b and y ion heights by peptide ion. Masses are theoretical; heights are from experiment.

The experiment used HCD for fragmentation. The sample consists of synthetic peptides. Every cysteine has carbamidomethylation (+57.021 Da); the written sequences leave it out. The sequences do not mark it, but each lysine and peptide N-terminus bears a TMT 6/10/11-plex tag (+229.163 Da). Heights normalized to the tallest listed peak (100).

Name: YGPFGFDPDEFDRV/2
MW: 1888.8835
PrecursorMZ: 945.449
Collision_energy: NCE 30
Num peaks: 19
274.187 20 y2
393.234 17 b1
450.255 11 b2
536.283 6 y4
665.325 25 y5
694.376 6 b4
751.398 4 b5
877.405 100 y7
886.910 4 b13^2
898.466 6 b6
992.432 2 y8
1013.493 85 b7
1139.500 1 y9
1196.522 3 y10
1225.573 11 b9
1354.615 3 b10
1440.643 4 y12
1497.664 6 y13
1616.711 3 b12

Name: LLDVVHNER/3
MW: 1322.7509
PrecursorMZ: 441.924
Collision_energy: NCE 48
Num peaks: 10
175.119 43 y1
278.135 14 y4^2
304.162 10 y2
343.254 64 b1
418.204 27 y3
456.338 25 b2
555.263 17 y4
571.365 100 b3
654.332 3 y5
670.434 3 b4

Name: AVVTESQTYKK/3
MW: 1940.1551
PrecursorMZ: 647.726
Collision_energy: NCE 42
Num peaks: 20
301.207 100 b1
367.270 7 y2^2
376.276 62 y1
400.276 95 b2
448.802 13 y3^2
499.344 59 b3
563.355 5 y5^2
600.392 25 b4
606.871 18 y6^2
671.393 14 y7^2
721.916 19 y8^2
729.434 27 b5
733.534 16 y2
771.451 18 y9^2
816.466 13 b6
820.985 15 y10^2
896.597 17 y3
944.525 9 b7
997.645 11 y4
1045.573 10 b8